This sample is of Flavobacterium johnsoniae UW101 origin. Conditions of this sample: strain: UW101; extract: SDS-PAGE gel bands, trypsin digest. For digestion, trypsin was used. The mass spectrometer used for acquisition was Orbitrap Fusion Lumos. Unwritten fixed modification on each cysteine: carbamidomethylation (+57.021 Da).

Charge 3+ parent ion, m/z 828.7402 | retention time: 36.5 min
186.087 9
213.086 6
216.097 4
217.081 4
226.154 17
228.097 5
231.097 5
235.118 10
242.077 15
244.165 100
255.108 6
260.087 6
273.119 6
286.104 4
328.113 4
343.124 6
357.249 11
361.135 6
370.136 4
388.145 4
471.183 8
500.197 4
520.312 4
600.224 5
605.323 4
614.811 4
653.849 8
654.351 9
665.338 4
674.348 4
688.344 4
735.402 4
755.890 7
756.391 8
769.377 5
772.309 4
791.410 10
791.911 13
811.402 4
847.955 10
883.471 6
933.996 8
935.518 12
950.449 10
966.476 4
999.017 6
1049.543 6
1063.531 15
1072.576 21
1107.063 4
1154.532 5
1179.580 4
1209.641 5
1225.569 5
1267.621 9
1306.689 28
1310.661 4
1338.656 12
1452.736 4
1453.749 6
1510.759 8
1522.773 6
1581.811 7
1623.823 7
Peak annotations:
244.165,y2
357.249,y3
520.312,y4
735.402,y6
935.518,y8
1072.576,y9
1209.641,y10
605.323,y10^2
1306.689,y11
653.849,y11^2
1453.749,y12
755.890,y13^2
1581.811,y14
791.410,y14^2
847.955,y15^2
883.471,y16^2
933.996,y17^2
186.087,b3
273.119,b4
388.145,b5
226.154,y2-18
255.108,b4-18
370.136,b5-18
471.183,b6-18
600.224,b7-18
772.309,b9-18
213.086,int. TE-18
216.097,int. NT
217.081,int. DT
231.097,int. TE
235.118,int. PH
242.077,int. GSD-18
260.087,int. GSD
361.135,int. GSDT
654.351,y11^2 M+1
756.391,y13^2 M+1
791.911,y14^2 M+1
Assignment: GAGSDTETALAGFPHHSINTYLPK (prob. 0.99)
Calculated mass: 2483.2081 Da | Mass error: -3.8 ppm | Intensity explained: 72% | Cleavages seen: 17 of 23 | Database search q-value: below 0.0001 | Protein's organism: Flavobacterium johnsoniae | Residues whose order the peaks leave open: G1-G3, T6-E7, S17-I18, N19-T20, P23-K24